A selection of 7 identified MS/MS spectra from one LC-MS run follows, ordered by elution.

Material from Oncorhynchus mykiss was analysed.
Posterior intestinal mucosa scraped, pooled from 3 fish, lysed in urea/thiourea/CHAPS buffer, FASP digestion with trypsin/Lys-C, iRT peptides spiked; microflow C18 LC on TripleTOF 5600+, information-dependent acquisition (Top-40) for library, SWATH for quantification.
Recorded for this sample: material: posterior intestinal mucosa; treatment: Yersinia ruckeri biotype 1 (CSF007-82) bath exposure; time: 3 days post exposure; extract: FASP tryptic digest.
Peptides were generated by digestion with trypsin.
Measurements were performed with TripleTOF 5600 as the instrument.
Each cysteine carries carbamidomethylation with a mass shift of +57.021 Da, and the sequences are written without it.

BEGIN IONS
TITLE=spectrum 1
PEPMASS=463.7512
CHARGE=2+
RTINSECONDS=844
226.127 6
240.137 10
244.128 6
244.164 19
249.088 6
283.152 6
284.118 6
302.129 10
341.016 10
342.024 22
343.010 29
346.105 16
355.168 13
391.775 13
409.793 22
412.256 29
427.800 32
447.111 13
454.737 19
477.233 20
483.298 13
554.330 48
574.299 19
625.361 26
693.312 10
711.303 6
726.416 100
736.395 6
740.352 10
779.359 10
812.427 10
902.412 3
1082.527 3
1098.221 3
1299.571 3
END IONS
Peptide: AETAAAPAPK
Match confidence: firm
Elemental formula: C40H67N11O14
Explained intensity: 49%
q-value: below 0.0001
Organism: Oncorhynchus mykiss
Order not shown by the fragments: A1-E2, P7-A8, P9-K10
Assigned peaks: {"y2": 244.164, "y4": 412.256, "y5": 483.298, "y6": 554.330, "y7": 625.361, "y8": 726.416, "b3": 302.129, "b4-H2O": 355.168, "precursor-H2O^2": 454.737, "internal TAA": 244.128}

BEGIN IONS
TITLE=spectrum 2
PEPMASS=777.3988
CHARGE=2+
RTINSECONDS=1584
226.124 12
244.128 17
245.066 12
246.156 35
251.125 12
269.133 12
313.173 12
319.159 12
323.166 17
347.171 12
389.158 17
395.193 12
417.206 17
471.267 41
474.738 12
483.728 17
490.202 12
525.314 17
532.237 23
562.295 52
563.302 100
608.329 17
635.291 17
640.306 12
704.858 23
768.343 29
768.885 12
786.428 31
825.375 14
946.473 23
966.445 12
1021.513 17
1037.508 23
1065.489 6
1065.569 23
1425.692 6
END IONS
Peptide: RNTVHCPTVNLDK
Match confidence: good
Elemental formula: C64H108N22O21S
Explained intensity: 28%
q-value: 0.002
Order not shown by the fragments: R1-V4, P7-T8, V9-K13
Assigned peaks: {"y7": 786.428, "y8": 946.473, "b4": 471.267, "b5": 608.329, "b6": 768.343, "b8": 966.445, "b8^2": 483.728, "y2-H2O": 244.128, "y9-H2O": 1065.489, "precursor-NH3^2": 768.885}

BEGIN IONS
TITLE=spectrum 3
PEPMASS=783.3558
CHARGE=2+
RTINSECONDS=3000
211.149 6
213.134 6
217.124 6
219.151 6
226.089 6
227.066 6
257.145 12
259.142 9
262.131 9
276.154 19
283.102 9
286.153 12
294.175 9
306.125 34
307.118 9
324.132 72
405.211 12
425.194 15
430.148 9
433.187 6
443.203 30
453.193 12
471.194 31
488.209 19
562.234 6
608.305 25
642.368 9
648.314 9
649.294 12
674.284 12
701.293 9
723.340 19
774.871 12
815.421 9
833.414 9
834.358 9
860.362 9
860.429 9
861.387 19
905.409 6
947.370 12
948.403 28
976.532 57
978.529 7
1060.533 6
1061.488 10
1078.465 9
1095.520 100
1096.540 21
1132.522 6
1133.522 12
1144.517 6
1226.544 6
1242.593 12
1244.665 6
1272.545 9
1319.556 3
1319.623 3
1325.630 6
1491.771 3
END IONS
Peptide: EGHFPFQDGEQFK
Match confidence: good
Elemental formula: C72H96N18O22
Explained intensity: 42%
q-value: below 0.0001
Order not shown by the fragments: E1-H3, P5-Q7, G9-Q11, F12-K13
Assigned peaks: {"y5": 608.305, "y6": 723.340, "y9": 1095.520, "y10": 1242.593, "b3": 324.132, "b4": 471.194, "b11": 1272.545, "y3-NH3": 405.211, "y7-NH3": 834.358, "y9-NH3": 1078.465, "b3-H2O": 306.125, "b4-H2O": 453.193, "b12-H2O^2": 701.293, "internal PFQDGE": 674.284}

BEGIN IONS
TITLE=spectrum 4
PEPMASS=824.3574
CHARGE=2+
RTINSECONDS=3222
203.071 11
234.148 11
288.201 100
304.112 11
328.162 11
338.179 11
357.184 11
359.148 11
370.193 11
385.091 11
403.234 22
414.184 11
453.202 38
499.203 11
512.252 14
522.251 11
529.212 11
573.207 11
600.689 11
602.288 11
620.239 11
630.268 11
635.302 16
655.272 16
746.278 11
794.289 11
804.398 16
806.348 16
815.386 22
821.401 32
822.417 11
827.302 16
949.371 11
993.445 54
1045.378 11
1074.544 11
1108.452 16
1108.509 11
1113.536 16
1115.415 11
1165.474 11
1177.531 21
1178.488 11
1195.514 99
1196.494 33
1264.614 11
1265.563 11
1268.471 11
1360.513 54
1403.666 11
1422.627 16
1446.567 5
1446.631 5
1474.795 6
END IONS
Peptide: DSLHSDGDWTMDIR
Match confidence: good
Elemental formula: C68H102N20O26S
Explained intensity: 48%
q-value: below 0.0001
Order not shown by the fragments: D1-H4, G7-D8, W9-M11, I13-R14
Assigned peaks: {"y2": 288.201, "y3": 403.234, "y6": 821.401, "y8": 993.445, "y9": 1108.452, "y10": 1195.514, "b4": 453.202, "b6": 655.272, "b8": 827.302, "b12": 1360.513, "y10-NH3": 1178.488, "internal SLH": 338.179}

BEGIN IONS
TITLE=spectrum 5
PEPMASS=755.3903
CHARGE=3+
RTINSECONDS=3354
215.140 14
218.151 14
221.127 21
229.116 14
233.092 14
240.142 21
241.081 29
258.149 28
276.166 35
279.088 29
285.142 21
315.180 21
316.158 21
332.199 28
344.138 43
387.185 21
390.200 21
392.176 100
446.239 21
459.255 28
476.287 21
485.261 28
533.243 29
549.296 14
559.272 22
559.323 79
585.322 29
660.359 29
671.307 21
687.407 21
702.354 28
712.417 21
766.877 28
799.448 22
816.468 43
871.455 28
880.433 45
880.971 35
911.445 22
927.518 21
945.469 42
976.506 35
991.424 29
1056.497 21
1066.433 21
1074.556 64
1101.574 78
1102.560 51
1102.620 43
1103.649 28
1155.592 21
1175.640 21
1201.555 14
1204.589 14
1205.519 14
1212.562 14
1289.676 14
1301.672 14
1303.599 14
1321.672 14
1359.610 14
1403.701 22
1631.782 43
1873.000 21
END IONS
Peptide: YDLIKVEDLTEEEKLNNAK
Match confidence: firm
Elemental formula: C99H162N24O36
Explained intensity: 33%
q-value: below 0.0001
Order not shown by the fragments: Y1-L3, I4-K5, L9-T10, A18-K19
Assigned peaks: {"y2": 218.151, "y3": 332.199, "y4": 446.239, "y5": 559.323, "y6": 687.407, "y7": 816.468, "y9": 1074.556, "y12": 1403.701, "y12^2": 702.354, "y13^2": 766.877, "y14": 1631.782, "y16": 1873.000, "b3": 392.176, "b8": 976.506, "y15-H2O^2": 871.455, "b11-H2O": 1301.672}

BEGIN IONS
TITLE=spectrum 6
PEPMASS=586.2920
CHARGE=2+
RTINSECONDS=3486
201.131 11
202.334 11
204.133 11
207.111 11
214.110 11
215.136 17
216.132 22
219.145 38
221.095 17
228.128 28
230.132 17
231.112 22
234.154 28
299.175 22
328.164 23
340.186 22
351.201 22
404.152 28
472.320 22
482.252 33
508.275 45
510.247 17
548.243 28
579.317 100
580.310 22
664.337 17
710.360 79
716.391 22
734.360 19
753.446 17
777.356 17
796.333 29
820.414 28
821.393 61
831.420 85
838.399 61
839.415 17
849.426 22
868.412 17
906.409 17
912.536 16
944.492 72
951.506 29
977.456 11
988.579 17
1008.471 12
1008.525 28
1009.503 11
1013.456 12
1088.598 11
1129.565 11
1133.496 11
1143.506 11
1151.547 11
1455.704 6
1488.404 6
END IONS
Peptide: YGIQMPTFSK
Match confidence: firm
Elemental formula: C54H82N12O15S
Explained intensity: 28%
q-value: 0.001
Order not shown by the fragments: I3-Q4, P6-K10
Assigned peaks: {"y5": 579.317, "y6": 710.360, "y8": 951.506, "y9": 1008.525, "b2": 221.095, "y2-H2O": 216.132, "y7-H2O": 820.414, "y7-NH3": 821.393, "b9-NH3": 1008.471, "internal GIQ": 299.175}

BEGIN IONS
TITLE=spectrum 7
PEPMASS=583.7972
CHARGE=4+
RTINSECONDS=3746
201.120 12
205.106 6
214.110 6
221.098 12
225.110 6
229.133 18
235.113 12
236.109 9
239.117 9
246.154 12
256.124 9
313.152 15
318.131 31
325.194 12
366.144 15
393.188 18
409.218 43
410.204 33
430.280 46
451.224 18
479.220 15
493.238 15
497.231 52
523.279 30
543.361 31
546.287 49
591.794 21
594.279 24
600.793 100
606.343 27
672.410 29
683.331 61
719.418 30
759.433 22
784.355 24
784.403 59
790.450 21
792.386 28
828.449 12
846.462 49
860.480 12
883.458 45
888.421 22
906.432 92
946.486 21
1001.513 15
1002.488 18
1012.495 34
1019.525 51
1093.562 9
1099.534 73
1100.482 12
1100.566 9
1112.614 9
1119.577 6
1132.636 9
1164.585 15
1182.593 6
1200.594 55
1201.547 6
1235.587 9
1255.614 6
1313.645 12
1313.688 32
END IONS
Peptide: GPGGLDPPTNLITSEVTHHSFR
Match confidence: firm
Elemental formula: C102H158N30O33
Explained intensity: 55%
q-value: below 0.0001
Order not shown by the fragments: G1-D6, P8-T9, V16-T17, S20-R22
Assigned peaks: {"y3": 409.218, "y4": 546.287, "y5": 683.331, "y7": 883.458, "y8": 1012.495, "y9": 1099.534, "y10": 1200.594, "y10^2": 600.793, "y11": 1313.645, "b6": 497.231, "b7": 594.279, "b9": 792.386, "b10": 906.432, "b11": 1019.525, "y10-H2O^2": 591.794, "b6-H2O": 479.220, "b10-H2O": 888.421, "b11-H2O": 1001.513, "b11-NH3": 1002.488, "internal PTN": 313.152, "internal TSE": 318.131, "internal PPTN": 410.204}